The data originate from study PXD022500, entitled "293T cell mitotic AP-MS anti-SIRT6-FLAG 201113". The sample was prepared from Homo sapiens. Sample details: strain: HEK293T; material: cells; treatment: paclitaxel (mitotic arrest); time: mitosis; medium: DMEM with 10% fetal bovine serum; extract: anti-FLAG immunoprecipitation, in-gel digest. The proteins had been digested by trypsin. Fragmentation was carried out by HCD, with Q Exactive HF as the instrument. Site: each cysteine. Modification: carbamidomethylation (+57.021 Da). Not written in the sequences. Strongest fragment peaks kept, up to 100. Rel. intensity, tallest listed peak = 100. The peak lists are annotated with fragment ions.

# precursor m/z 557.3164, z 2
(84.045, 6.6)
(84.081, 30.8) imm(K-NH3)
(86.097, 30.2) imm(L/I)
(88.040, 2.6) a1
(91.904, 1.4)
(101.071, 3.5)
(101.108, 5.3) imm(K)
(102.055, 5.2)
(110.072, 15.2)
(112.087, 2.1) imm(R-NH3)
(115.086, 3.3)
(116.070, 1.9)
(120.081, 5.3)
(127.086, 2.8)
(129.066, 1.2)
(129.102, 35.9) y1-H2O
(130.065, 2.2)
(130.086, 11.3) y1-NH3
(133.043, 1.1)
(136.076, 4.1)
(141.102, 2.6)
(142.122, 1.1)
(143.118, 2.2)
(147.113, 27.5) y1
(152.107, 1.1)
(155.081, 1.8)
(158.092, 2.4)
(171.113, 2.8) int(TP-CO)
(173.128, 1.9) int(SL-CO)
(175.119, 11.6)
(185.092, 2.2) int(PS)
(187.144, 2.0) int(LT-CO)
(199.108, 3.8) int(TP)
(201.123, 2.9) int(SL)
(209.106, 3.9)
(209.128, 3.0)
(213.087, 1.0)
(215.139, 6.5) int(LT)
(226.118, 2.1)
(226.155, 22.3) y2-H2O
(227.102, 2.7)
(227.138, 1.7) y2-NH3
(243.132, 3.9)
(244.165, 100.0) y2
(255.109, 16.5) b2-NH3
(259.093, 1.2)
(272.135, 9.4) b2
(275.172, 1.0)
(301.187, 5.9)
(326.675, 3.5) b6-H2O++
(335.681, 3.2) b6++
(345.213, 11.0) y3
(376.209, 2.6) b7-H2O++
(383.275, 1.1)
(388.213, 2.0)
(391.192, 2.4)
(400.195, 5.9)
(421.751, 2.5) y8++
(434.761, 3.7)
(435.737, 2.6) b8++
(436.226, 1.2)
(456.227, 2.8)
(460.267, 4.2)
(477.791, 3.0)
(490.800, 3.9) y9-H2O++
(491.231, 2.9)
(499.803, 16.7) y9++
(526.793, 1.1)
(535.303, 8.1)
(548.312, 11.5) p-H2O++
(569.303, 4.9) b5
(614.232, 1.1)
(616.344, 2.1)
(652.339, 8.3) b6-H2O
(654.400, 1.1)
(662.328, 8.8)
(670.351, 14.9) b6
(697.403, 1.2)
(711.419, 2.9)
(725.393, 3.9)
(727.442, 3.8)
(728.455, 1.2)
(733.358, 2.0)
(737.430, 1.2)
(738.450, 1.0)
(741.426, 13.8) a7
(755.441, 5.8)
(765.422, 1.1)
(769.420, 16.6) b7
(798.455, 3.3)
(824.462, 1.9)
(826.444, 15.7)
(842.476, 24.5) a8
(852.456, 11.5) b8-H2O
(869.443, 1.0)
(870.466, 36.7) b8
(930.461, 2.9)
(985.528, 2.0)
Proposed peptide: DRPSLTVTPK
Confidence: confident
Modifications: none | Elemental formula: C48H84N14O16 | Monoisotopic mass: 1112.6190 Da | Share of listed intensity explained: 71% | Cleavages seen: 7 of 9 | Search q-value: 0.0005 | Protein: Serine/threonine-protein kinase haspin (HASPIN, Q8TF76) | Position in protein: 90-99 | Organism: Homo sapiens | Measured neutral mass: 1112.618 Da | Residues whose order the peaks leave open: P3-L5